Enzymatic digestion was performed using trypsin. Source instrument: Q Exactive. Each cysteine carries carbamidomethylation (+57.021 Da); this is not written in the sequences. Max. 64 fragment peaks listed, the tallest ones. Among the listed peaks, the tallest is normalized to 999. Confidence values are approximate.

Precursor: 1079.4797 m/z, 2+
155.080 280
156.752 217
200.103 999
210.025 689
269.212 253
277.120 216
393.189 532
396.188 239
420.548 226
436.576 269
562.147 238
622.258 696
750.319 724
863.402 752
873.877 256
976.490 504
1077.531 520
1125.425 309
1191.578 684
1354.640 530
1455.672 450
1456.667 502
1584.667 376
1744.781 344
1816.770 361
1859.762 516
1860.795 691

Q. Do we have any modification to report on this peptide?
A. No, there is none to report.

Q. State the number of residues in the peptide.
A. 19 residues in total.

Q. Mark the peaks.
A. {"393.19": "y3", "622.26": "y5", "750.32": "y6", "863.40": "y7", "976.49": "y8", "1077.53": "y9", "1191.58": "y10", "1354.64": "y11", "1455.67": "y12", "1744.78": "y14", "1859.76": "y15", "200.10": "b3", "396.19": "b5-H2O", "1456.67": "y12 13C"}

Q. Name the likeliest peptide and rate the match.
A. GAAVDCETYNTLLQNDSMR
Confidence: 99%
Also possible: none in contention

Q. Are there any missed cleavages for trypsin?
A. None were missed.

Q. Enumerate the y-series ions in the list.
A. y3, y5, y6, y7, y8, y9, y10, y11, y12, y14 and y15.

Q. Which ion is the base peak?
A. The peak at m/z 200.103 is the ion b3, which here means the first 3 residues (GAA), charge 1+.

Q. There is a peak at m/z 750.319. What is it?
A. m/z 750.319 represents y6, namely the last 6 residues (QNDSMR), charge 1+.